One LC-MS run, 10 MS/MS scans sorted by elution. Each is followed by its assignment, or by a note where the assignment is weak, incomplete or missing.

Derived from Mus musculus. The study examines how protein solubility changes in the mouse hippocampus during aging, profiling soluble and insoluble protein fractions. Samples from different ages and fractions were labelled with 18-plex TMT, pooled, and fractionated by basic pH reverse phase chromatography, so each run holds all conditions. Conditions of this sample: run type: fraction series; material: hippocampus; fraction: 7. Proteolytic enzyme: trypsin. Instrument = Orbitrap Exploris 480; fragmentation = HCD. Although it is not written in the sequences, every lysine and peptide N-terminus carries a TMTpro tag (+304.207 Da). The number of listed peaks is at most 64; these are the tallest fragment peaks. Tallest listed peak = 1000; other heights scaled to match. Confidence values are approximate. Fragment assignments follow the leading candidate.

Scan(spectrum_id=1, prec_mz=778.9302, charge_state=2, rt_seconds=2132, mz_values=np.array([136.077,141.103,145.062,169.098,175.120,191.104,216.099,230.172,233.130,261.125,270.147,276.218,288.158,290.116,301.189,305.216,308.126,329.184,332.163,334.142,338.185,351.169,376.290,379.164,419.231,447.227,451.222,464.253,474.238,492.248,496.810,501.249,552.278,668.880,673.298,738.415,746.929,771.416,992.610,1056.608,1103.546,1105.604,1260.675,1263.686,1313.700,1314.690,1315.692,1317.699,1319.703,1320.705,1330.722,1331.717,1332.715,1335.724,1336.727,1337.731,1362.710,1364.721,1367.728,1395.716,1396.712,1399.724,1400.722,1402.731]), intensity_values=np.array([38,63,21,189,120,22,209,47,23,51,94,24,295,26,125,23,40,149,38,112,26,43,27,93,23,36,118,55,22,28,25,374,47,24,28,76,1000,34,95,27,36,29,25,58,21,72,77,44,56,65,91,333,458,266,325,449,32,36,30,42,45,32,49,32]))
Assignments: y1 +R = 175.120, y2 +Y = 338.185, y3 +Y = 501.249, y5 +GD = 673.298, y6 +K = 1105.604, b4 = 1056.608, b4-CH4SO = 992.610, b6-H2O = 1364.721, precursor-CH4SO++ = 746.929, immonium Y = 136.077, whole tag = 305.216
Interpretation: M[Oxidation]KGDYYR 90%

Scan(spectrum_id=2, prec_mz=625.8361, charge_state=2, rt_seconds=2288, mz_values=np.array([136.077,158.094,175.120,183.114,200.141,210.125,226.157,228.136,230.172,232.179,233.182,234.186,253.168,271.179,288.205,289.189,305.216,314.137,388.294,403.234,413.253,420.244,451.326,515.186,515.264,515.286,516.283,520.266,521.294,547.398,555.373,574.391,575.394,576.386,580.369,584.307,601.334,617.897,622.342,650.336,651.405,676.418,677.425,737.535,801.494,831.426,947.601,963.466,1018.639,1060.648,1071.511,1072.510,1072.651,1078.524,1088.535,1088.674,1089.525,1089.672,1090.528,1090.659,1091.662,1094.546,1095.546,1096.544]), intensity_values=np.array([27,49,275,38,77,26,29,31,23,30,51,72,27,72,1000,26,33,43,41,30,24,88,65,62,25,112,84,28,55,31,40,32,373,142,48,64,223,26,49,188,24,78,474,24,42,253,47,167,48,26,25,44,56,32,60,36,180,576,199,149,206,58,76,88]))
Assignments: y1 +R = 175.120, y2 +L = 288.205, y3 +D = 403.234, y5 +PT = 601.334, y7 +TE = 831.426, b1 +D = 420.244, b2 +T = 521.294, b3 +E = 650.336, b6 +PTD = 963.466, y1-NH3 = 158.094, y2-NH3 = 271.179, y5-NH3 = 584.307, a3 = 622.342, int(PTD) = 314.137, whole tag = 305.216
Interpretation: DTEPTDLR 80%

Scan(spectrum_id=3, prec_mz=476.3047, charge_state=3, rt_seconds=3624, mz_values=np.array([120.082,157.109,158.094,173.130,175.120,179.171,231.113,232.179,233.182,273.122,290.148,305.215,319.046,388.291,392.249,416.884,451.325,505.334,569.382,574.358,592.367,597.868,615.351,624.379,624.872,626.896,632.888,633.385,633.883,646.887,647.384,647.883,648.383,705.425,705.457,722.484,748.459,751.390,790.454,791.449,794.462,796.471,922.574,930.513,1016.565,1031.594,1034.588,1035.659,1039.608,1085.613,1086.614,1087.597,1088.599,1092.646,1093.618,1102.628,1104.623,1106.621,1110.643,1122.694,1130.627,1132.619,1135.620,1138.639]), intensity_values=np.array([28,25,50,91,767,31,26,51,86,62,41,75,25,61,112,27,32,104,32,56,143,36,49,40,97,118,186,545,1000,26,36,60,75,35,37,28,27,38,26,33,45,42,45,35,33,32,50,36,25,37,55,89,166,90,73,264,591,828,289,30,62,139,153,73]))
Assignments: y1 +R = 175.120, y2 +D = 290.148, y5 +SLK = 922.574, y6 +I = 1035.659, b1 +S = 392.249, b2 +I = 505.334, b3 +S = 592.367, b4 +L = 705.457, b5++ +K = 569.382, b6++ +D = 626.896, y1-H2O = 157.109, y1-NH3 = 158.094, y2-NH3 = 273.122, y3-NH3 = 705.425, b3-H2O = 574.358, int(SLKD) = 748.459, whole tag = 305.215
Interpretation: SISLKDR 90%

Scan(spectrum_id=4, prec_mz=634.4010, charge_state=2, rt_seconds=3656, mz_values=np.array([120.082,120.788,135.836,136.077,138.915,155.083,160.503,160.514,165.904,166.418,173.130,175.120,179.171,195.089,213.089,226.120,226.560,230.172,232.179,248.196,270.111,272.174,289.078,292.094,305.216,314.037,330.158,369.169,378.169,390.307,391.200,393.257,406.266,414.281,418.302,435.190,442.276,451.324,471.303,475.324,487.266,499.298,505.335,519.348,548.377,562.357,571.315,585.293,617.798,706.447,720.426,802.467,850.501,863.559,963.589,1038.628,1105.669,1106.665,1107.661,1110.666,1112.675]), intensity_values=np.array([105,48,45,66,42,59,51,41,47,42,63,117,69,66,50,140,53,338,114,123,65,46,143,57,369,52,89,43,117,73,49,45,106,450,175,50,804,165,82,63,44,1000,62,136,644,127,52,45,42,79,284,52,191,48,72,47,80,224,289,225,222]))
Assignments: y1 +K = 451.324, y2 +P = 548.377, y4 +AS = 706.447, y6 +GS = 850.501, b1 +L = 418.302, b2 +G = 475.324, b3 +S = 562.357, b5 +AS = 720.426, a1 = 390.307, whole tag = 305.216
Interpretation: LGSASPK 60%

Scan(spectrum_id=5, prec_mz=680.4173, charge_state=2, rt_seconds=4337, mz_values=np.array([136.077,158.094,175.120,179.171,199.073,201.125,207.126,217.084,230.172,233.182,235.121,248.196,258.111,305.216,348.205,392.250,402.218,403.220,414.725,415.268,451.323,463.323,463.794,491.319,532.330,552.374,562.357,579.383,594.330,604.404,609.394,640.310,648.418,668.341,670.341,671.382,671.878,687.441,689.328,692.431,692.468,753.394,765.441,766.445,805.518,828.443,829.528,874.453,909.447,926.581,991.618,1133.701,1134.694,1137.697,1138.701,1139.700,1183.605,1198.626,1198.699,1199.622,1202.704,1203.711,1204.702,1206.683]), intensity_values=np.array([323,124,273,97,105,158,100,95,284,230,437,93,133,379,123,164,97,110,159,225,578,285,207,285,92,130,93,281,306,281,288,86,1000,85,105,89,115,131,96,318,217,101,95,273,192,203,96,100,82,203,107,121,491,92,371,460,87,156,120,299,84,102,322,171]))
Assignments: y1 +K = 451.323, y2 +T = 552.374, y3 +G = 609.394, b1 +S = 392.250, b2 +V = 491.319, b3 +L = 604.404, y4-CH4SO = 692.431, y5-CH4SO = 805.518, b4-CH4SO = 687.441, a2 = 463.323, precursor-CH4SO++ = 648.418, whole tag = 305.216
Interpretation: SVLM[Oxidation]GTK 70%

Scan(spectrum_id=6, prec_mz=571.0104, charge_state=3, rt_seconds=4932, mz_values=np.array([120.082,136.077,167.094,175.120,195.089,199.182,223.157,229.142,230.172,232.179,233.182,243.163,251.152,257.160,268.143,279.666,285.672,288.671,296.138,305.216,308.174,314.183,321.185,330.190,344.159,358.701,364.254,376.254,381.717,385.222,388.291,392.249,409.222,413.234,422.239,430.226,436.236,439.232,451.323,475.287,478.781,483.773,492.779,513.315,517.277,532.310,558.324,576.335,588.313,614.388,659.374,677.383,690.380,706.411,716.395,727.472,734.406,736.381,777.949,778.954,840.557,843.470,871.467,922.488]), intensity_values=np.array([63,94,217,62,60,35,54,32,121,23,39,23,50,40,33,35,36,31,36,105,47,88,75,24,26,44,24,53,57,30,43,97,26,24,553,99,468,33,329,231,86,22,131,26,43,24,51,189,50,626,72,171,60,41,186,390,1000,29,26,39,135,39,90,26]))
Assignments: nothing assigned
Interpretation: no peptide assigned

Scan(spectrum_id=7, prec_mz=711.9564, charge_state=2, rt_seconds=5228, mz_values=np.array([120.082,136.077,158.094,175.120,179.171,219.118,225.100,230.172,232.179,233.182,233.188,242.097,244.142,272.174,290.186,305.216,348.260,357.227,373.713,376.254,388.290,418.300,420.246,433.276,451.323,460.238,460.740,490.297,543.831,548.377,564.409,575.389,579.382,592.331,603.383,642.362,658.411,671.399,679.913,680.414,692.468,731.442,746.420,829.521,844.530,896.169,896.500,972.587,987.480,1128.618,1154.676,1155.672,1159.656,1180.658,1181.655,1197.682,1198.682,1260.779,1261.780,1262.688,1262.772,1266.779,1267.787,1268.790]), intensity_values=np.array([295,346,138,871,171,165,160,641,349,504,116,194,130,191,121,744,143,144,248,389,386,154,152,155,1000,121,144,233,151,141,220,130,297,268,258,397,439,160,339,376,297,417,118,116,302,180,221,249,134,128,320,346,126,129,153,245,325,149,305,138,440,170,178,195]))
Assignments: y1 +K = 451.323, y2 +Q = 579.382, y3 +L = 692.468, b1 +A = 376.254, b2 +N = 490.297, b3 +L = 603.383, b4 +Q = 731.442, b5 +L = 844.530, b6 +Q = 972.587, a1 = 348.260, a3 = 575.389, whole tag = 305.216
Interpretation: ANLQLQK 80%

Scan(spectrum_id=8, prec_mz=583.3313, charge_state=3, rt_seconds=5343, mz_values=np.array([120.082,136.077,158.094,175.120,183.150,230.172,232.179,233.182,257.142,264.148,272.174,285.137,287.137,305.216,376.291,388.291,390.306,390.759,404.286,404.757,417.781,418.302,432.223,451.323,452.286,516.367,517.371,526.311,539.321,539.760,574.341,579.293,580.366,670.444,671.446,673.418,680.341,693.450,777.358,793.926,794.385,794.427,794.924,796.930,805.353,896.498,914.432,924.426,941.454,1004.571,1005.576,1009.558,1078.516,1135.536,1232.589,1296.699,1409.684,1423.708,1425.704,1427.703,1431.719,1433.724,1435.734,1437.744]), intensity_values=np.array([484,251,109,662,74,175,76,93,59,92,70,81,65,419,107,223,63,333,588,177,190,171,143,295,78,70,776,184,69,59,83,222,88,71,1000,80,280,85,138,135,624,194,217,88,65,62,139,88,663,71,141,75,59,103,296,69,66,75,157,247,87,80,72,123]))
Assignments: y1 +R = 175.120, y4++ +LNK = 417.781, y8 = 1296.699, b1 +F = 452.286, b2 +S = 539.321, b5 +MED = 914.432, y1-NH3 = 158.094, immonium F = 120.082, whole tag = 305.216
Interpretation: FSMEDLNKR 45%
Likely also present: VLPGHFNTFGAER/3 at m/z 583.66, with y4 = 432.223, b2 = 517.371, y5 = 579.293, b4 = 671.446, y6 = 680.341, y7 = 794.385, y8 = 941.454, y9 = 1078.516, y10 = 1135.536, y11 = 1232.589

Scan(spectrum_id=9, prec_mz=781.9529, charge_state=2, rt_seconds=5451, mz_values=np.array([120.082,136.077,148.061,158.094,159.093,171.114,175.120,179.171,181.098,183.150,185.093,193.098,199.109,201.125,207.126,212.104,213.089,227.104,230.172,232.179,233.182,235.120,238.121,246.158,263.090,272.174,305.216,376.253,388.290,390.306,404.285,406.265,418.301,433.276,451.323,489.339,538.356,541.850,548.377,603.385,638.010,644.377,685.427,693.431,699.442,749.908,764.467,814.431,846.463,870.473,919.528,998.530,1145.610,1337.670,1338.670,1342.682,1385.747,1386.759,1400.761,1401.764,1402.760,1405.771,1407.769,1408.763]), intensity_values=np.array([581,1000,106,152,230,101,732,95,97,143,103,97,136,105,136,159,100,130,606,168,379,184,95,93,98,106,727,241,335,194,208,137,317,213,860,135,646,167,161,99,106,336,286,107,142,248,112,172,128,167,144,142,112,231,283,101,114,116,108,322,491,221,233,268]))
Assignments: y1 +R = 175.120, y2 +A = 246.158, y6 = 644.377, y8 +PE = 870.473, y10 +GA = 998.530, y11 +F = 1145.610, b1 +L = 418.301, b4 +FGA = 693.431, b6 +PE = 919.528, y1-NH3 = 158.094, a1 = 390.306, immonium F = 120.082, whole tag = 305.216
Interpretation: LFGAPEPSTIAR 80%

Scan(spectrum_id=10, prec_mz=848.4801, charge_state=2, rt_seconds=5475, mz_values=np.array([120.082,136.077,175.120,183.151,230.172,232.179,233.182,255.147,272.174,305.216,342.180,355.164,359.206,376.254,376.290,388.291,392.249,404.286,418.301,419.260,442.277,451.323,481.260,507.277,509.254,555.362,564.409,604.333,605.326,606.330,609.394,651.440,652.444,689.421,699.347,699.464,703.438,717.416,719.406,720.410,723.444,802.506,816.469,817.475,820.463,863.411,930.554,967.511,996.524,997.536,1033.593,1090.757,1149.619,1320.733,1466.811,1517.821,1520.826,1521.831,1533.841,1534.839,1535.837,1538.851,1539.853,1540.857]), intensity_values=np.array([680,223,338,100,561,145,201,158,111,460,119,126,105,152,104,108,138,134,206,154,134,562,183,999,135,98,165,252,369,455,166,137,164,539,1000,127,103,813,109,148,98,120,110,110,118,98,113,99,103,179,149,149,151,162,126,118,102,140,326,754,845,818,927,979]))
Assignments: y1 +R = 175.120, y3 +PS = 359.206, y10 = 1149.619, b1 +L = 418.301, b4 +EGV = 703.438, b5 +V = 802.506, b11 = 1521.831, y3-NH3 = 342.180, b9-NH3 = 1320.733, immonium F = 120.082, immonium Y = 136.077, whole tag = 305.216
Interpretation: LEGVVFPYQPSR 90%